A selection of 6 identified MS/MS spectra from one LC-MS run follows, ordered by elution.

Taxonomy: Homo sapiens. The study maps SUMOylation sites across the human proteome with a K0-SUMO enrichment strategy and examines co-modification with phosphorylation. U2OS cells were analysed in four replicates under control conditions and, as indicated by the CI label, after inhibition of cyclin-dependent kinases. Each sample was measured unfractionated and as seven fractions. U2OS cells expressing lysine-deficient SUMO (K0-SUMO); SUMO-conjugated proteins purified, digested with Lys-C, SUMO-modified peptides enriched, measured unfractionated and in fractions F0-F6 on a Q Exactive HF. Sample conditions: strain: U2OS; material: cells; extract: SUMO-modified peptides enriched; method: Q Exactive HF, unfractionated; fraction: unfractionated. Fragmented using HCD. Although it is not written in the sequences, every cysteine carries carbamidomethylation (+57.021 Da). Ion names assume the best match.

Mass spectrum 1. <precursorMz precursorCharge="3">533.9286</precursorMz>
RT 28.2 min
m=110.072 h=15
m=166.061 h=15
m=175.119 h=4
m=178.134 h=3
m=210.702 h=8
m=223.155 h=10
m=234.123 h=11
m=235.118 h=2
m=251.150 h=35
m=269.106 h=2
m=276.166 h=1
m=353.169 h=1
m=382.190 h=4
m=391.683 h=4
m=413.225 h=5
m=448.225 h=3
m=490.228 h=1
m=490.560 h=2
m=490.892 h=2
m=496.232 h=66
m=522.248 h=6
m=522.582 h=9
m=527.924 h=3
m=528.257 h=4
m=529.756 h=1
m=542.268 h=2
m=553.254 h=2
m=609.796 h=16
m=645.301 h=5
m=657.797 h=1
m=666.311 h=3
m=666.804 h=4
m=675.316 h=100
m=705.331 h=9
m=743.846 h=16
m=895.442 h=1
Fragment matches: 110.072 is Imm-H; 175.119 is y1; 223.155 is a2; 251.150 is b2; 269.106 is internal HM; 276.166 is y2; 353.169 is y5++; 382.190 is b3; 413.225 is y3; 448.225 is b7++; 496.232 is y11+++; 527.924 is p-H2O+++; 528.257 is p-NH3+++; 529.756 is b8++; 542.268 is y4; 553.254 is y8++; 609.796 is y9++; 666.311 is y10-H2O++; 666.804 is y10-NH3++; 675.316 is y10++; 705.331 is y5; 743.846 is y11++; 895.442 is b7
Possible identities: {"LHMLREDYEHTR": 0.99}
Molecular formula: C68H106N22O21S | Calculated monoisotopic mass: 1598.7624 Da | Precursor error: +1.0 ppm

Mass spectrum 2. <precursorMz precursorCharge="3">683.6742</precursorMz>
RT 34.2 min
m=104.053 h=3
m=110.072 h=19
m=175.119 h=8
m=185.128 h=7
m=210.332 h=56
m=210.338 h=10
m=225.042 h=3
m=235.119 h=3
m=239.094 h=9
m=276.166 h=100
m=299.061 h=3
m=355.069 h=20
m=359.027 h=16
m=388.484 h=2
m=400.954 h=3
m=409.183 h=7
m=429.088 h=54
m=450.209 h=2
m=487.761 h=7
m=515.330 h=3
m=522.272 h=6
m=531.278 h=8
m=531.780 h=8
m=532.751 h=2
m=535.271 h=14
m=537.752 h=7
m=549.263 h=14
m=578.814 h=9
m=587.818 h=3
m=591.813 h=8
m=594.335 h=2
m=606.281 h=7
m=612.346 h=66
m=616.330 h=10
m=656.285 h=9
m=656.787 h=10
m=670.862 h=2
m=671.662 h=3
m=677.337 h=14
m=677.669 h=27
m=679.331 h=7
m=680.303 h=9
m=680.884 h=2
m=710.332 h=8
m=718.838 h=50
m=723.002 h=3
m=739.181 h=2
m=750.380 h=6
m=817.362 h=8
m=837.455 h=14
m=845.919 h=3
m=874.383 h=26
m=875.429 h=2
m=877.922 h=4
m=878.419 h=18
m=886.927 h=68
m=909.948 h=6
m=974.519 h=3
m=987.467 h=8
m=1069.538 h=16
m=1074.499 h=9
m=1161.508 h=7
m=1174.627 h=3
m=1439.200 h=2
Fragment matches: 104.053 is Imm-M; 110.072 is Imm-H; 175.119 is y1; 276.166 is y2; 409.183 is y7++; 450.209 is internal PGAHS; 487.761 is b9++; 522.272 is b10-H2O++; 531.278 is b10++; 531.780 is b10++ isotope; 537.752 is y10++; 549.263 is y5; 578.814 is b11-H2O++; 587.818 is b11++; 594.335 is b5-H2O; 606.281 is y11++; 612.346 is b5; 616.330 is b12++; 677.337 is p-H2O+++; 677.669 is p-NH3+++; 680.303 is y6; 710.332 is y14-NH3++; 718.838 is y14++; 750.380 is b14++; 817.362 is y7; 837.455 is b8; 874.383 is y8; 877.922 is b17-H2O++; 878.419 is b17-NH3++; 886.927 is b17++; 974.519 is b9; 987.467 is y9; 1074.499 is y10; 1174.627 is b11
Possible identities: {"QIVRDPGAHSLGHMSADTR at M+1": 0.90}
Molecular formula: C84H138N30O28S | Calculated monoisotopic mass: 2047.0018 Da

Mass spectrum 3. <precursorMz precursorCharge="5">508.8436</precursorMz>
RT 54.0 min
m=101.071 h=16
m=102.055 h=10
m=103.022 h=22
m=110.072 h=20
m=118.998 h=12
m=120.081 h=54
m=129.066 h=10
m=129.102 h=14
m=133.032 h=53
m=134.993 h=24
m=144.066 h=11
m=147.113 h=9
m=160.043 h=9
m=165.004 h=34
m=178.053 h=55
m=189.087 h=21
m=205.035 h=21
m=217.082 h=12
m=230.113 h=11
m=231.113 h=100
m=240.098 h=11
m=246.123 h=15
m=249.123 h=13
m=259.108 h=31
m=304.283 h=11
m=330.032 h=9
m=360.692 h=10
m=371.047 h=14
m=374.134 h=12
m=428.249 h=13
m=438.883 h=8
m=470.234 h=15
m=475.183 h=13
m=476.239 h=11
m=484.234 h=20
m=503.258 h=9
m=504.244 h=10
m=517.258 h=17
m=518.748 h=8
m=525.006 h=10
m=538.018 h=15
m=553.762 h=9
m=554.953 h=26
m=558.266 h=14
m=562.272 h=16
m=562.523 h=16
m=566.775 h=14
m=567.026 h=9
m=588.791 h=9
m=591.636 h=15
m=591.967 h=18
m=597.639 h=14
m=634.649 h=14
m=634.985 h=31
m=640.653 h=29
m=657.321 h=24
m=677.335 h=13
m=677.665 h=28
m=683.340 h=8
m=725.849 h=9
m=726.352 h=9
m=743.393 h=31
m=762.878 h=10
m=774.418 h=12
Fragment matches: 101.071 is Imm-Q; 102.055 is a1; 110.072 is Imm-H; 120.081 is Imm-F; 129.102 is y1-H2O; 147.113 is y1; 249.123 is a2; 259.108 is b2-H2O; 360.692 is y6++; 374.134 is b3-H2O; 470.234 is y4; 475.183 is b4-H2O; 484.234 is y12+++; 517.258 is y13+++; 554.953 is y14+++; 588.791 is y10++; 597.639 is y15+++; 640.653 is y16+++; 657.321 is y11++; 683.340 is y17+++; 725.849 is y12++; 726.352 is y12++ isotope
Possible identities: {"EFDTQEQLVHHINNDHIHGEK": 0.99}
Molecular formula: C109H162N34O37 | Calculated monoisotopic mass: 2539.1840 Da | Precursor error: -0.9 ppm

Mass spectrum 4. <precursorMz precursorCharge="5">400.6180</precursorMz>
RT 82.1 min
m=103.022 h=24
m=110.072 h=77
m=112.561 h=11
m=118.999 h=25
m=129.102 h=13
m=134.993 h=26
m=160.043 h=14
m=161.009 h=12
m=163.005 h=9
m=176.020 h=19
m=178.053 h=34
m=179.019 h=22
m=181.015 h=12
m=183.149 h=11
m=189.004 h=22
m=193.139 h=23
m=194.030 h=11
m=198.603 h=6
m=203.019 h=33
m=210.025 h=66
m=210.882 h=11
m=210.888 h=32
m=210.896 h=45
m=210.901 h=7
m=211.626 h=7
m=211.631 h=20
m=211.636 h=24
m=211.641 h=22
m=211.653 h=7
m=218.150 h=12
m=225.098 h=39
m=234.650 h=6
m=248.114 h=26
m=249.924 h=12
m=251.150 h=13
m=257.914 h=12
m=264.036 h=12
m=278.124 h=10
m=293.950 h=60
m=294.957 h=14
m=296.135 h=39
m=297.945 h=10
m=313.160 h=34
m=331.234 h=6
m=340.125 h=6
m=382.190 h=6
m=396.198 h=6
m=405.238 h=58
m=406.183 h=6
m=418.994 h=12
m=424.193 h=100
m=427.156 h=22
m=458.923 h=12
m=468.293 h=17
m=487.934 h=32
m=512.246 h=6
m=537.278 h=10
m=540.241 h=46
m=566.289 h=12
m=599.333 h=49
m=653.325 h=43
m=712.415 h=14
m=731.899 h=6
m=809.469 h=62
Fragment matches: 110.072 is Imm-H; 129.102 is y1-H2O; 218.150 is y2; 225.098 is b2; 234.650 is y4++; 278.124 is b3-H2O; 296.135 is b3; 331.234 is y3; 340.125 is internal SDH; 382.190 is internal LMH; 396.198 is a4; 405.238 is y7++; 406.183 is b4-H2O; 424.193 is b4; 427.156 is internal SSDH; 458.923 is y12+++; 468.293 is y4; 487.934 is y13+++; 537.278 is b5; 599.333 is y5; 712.415 is y6; 809.469 is y7
Possible identities: {"HSAQLSSDHIIPLMHLAK at M+1": 0.90}
Molecular formula: C88H144N26O25S | Calculated monoisotopic mass: 1997.0517 Da

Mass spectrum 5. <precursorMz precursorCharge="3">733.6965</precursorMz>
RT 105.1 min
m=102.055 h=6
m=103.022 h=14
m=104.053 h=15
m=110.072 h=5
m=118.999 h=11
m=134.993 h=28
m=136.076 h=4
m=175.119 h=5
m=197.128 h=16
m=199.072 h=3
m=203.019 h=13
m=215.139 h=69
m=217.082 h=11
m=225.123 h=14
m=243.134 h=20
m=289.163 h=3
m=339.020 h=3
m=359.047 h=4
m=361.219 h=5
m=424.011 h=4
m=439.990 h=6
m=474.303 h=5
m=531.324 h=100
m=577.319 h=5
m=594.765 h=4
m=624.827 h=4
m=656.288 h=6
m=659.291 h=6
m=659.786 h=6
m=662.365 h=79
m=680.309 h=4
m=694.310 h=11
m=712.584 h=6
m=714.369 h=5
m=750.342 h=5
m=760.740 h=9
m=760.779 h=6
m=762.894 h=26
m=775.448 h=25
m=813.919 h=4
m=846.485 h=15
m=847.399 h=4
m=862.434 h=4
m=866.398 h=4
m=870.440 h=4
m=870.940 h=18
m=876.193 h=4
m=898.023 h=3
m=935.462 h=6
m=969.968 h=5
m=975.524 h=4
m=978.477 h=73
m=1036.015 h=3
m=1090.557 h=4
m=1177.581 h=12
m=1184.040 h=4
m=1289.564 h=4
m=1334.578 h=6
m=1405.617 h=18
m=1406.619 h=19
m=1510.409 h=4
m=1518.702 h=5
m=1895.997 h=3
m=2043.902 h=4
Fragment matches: 102.055 is a1; 104.053 is Imm-M; 110.072 is Imm-H; 175.119 is y1; 199.072 is internal SE-H2O; 215.139 is a2; 217.082 is internal SE; 225.123 is b2-H2O; 243.134 is b2; 361.219 is y3; 474.303 is y4; 531.324 is y5; 656.288 is b6-H2O; 662.365 is y6; 714.369 is y13++; 762.894 is y14++; 775.448 is y7; 846.485 is y8; 870.440 is y16++; 870.940 is y16++ isotope; 969.968 is y18-NH3++; 975.524 is y9; 978.477 is y18++; 1090.557 is y10; 1177.581 is y11; 1334.578 is b12-H2O; 1405.617 is b13-H2O; 1406.619 is b13-H2O isotope; 1518.702 is b14-H2O
Possible identities: {"ELSENTPHLSDEALMGLSVR at M+1": 0.90}
Molecular formula: C92H152N26O34S | Calculated monoisotopic mass: 2197.0685 Da

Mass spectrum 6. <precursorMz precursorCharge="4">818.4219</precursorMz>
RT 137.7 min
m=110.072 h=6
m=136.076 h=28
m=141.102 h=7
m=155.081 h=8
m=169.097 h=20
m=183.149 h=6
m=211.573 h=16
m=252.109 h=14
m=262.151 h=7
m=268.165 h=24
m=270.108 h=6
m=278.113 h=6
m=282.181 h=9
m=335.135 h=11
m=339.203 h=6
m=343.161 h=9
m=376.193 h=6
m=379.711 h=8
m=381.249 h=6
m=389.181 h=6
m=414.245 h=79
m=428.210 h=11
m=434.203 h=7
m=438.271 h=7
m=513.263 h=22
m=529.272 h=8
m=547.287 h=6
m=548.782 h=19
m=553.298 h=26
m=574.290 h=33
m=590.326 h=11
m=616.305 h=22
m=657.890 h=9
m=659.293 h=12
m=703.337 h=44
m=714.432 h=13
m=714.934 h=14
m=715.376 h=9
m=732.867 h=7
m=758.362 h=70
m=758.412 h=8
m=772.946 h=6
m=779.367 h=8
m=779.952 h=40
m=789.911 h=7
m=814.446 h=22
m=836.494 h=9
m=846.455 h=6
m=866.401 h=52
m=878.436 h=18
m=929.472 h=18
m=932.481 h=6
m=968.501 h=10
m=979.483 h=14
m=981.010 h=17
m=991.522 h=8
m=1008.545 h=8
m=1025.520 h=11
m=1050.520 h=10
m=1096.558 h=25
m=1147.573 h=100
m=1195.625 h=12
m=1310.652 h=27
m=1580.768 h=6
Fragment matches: 110.072 is Imm-H; 136.076 is Imm-Y; 141.102 is internal PA-CO; 155.081 is internal PG; 169.097 is internal PA; 252.109 is b2; 268.165 is internal PLG; 270.108 is internal DPG; 278.113 is internal YN; 282.181 is internal PAL; 335.135 is internal GYN; 339.203 is internal PLGA; 343.161 is internal GAVD; 381.249 is internal PGLL; 414.245 is y4; 428.210 is b7++; 434.203 is internal GYNV; 438.271 is internal PLGAV; 513.263 is b9++; 529.272 is y5; 548.782 is b10++; 553.298 is internal PLGAVD; 574.290 is y11++; 616.305 is y6; 659.293 is b5; 703.337 is y7; 732.867 is b14++; 758.362 is b6; 789.911 is y30++++; 866.401 is y8; 932.481 is y18++; 968.501 is b8; 979.483 is y9; 981.010 is y19++; 1025.520 is b9; 1050.520 is y10; 1096.558 is b10; 1147.573 is y11; 1195.625 is b11; 1310.652 is b12; 1580.768 is y15
Possible identities: {"NHPFYVPLGAVDPGLLGYNVPALYSSDPAAR": 0.99}
Molecular formula: C152H224N38O43 | Calculated monoisotopic mass: 3269.6509 Da | Precursor error: +2.3 ppm